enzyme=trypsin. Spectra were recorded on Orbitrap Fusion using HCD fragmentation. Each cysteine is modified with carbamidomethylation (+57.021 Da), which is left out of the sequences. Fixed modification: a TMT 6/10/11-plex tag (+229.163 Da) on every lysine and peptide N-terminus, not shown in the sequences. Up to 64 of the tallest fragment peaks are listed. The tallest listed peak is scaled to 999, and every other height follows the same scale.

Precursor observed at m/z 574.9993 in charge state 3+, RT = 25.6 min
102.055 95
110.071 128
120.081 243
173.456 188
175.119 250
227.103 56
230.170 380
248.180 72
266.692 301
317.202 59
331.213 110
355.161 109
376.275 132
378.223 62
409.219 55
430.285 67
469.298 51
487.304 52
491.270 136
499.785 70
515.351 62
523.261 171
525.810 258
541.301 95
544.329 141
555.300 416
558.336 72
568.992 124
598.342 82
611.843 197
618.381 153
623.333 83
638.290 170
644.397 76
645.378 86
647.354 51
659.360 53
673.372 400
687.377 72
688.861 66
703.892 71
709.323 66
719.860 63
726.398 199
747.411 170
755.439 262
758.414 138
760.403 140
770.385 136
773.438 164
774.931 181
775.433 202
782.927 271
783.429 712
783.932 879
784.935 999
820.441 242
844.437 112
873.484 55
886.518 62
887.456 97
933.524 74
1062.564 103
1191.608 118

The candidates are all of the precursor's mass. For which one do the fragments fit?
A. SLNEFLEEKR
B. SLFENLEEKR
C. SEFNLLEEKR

A, namely SLNEFLEEKR.

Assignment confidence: 0.99
Fragment matches:
102.055,E immonium
120.081,F immonium
175.119,y1
230.170,whole tag
266.692,y2 2+
317.202,b1
331.213,y3 2+
430.285,b2
515.351,y2-NH3
525.810,y6 2+
544.329,b3
568.992,prec-H2O 3+
644.397,y3-NH3
645.378,a4
647.354,y8 2+
673.372,b4
703.892,y9 2+
773.438,y4-NH3
774.931,b9 2+
775.433,b9 2+ M+1
820.441,b5
886.518,y5-NH3
933.524,b6
1062.564,b7
1191.608,b8